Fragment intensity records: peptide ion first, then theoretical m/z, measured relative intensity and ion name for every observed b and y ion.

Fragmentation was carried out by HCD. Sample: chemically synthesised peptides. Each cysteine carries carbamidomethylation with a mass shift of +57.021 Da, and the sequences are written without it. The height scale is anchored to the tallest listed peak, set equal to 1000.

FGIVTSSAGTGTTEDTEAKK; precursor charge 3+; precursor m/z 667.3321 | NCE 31
    1482.692 ... 172 (y_15)
    1395.660 ... 26 (y_14)
    1309.627 ... 28 (b_14)
    1308.628 ... 109 (y_13)
    1237.591 ... 585 (y_12)
    1180.584 ... 79 (b_13)
    1180.569 ... 79 (y_11)
    1079.537 ... 606 (b_12)
    1079.521 ... 606 (y_10)
    1022.500 ... 124 (y_9)
    926.960 ... 194 (y_19(2+))
    921.468 ... 393 (b_10)
    921.452 ... 393 (y_8)
    898.450 ... 331 (y_18(2+))
    841.908 ... 182 (y_17(2+))
    820.405 ... 314 (y_7)
    792.373 ... 648 (y_16(2+))
    741.850 ... 193 (y_15(2+))
    698.334 ... 203 (y_14(2+))
    692.361 ... 111 (b_7)
    691.362 ... 358 (y_6)
    654.818 ... 277 (y_13(2+))
    619.299 ... 360 (y_12(2+))
    576.335 ... 494 (y_5)
    540.264 ... 15 (y_10(2+))
    511.754 ... 51 (y_9(2+))
    475.287 ... 69 (y_4)
    417.250 ... 343 (b_4)
    410.706 ... 155 (y_7(2+))
    346.245 ... 201 (y_3)
    346.185 ... 166 (y_6(2+))
    318.181 ... 1000 (b_3)
    275.208 ... 88 (y_2)
    205.097 ... 650 (b_2)
    147.113 ... 963 (y_1)

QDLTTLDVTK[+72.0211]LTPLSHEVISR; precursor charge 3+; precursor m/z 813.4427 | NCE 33
    1766.965 ... 17 (y_15)
    1651.938 ... 16 (y_14)
    1552.869 ... 84 (y_13)
    1451.822 ... 96 (y_12)
    1251.706 ... 292 (y_11)
    1138.621 ... 486 (y_10)
    1098.118 ... 17 (y_19(2+))
    1041.576 ... 49 (y_18(2+))
    1037.574 ... 1000 (y_9)
    991.052 ... 45 (y_17(2+))
    987.499 ... 20 (b_9)
    940.528 ... 105 (y_16(2+))
    940.521 ... 105 (y_8)
    883.986 ... 99 (y_15(2+))
    827.437 ... 167 (y_7)
    826.473 ... 39 (y_14(2+))
    787.383 ... 13 (b_7)
    776.938 ... 86 (y_13(2+))
    740.405 ... 101 (y_6)
    726.414 ... 64 (y_12(2+))
    626.356 ... 27 (y_11(2+))
    603.346 ... 63 (y_5)
    569.814 ... 84 (y_10(2+))
    519.291 ... 222 (y_9(2+))
    474.303 ... 66 (y_4)
    458.225 ... 23 (b_4)
    414.222 ... 50 (y_7(2+))
    375.235 ... 59 (y_3)
    370.706 ... 25 (y_6(2+))
    357.177 ... 160 (b_3)
    302.177 ... 99 (y_5(2+))
    262.151 ... 46 (y_2)
    244.093 ... 281 (b_2)
    175.119 ... 62 (y_1)

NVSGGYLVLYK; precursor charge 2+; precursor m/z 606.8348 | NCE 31
    1098.619 ... 25 (y_10)
    999.551 ... 1000 (y_9)
    912.519 ... 185 (y_8)
    855.497 ... 103 (y_7)
    798.476 ... 14 (y_6)
    790.409 ... 2 (b_8)
    691.341 ... 25 (b_7)
    635.413 ... 69 (y_5)
    522.329 ... 189 (y_4)
    428.252 ... 9 (y_7(2+))
    423.260 ... 352 (y_3)
    358.172 ... 25 (b_4)
    310.176 ... 182 (y_2)
    301.151 ... 103 (b_3)
    214.119 ... 694 (b_2)
    147.113 ... 320 (y_1)

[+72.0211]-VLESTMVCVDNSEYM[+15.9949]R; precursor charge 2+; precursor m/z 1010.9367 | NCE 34
    1029.431 ... 138 (y_8)
    930.362 ... 198 (y_7)
    832.412 ... 19 (b_7)
    815.335 ... 162 (y_6)
    733.344 ... 35 (b_6)
    701.292 ... 63 (y_5)
    614.260 ... 50 (y_4)
    602.303 ... 60 (b_5)
    501.255 ... 94 (b_4)
    485.218 ... 112 (y_3)
    414.223 ... 988 (b_3)
    322.154 ... 68 (y_2)
    285.181 ... 1000 (b_2)
    175.119 ... 204 (y_1)
    172.097 ... 50 (b_1)

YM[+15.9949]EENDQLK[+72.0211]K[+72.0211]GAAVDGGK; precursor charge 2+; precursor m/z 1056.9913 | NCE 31
    1673.834 ... 27 (y_15)
    1439.636 ... 5 (b_10)
    1430.749 ... 94 (y_13)
    1187.663 ... 76 (y_11)
    1074.579 ... 290 (y_10)
    926.320 ... 144 (b_7)
    874.463 ... 596 (y_9)
    798.261 ... 37 (b_6)
    683.234 ... 40 (b_5)
    674.347 ... 1000 (y_8)
    617.325 ... 109 (y_7)
    569.191 ... 64 (b_4)
    546.288 ... 234 (y_6)
    475.251 ... 95 (y_5)
    440.149 ... 205 (b_3)
    376.183 ... 641 (y_4)
    311.106 ... 208 (b_2)
    261.156 ... 291 (y_3)
    204.134 ... 133 (y_2)
    147.113 ... 26 (y_1)

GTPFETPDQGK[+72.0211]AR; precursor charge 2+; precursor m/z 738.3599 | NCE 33
    1317.643 ... 71 (y_11)
    1301.601 ... 4 (b_12)
    1230.564 ... 5 (b_11)
    1220.591 ... 200 (y_10)
    1073.522 ... 422 (y_9)
    944.480 ... 455 (y_8)
    843.432 ... 1000 (y_7)
    746.379 ... 48 (y_6)
    709.849 ... 6 (y_12(2+))
    659.325 ... 174 (y_11(2+))
    633.288 ... 11 (b_6)
    631.352 ... 241 (y_5)
    610.799 ... 6 (y_10(2+))
    532.240 ... 16 (b_5)
    503.294 ... 61 (y_4)
    472.743 ... 35 (y_8(2+))
    446.272 ... 9 (y_3)
    422.220 ... 65 (y_7(2+))
    403.198 ... 11 (b_4)
    256.129 ... 20 (b_3)
    246.156 ... 20 (y_2)
    175.119 ... 51 (y_1)
    159.076 ... 17 (b_2)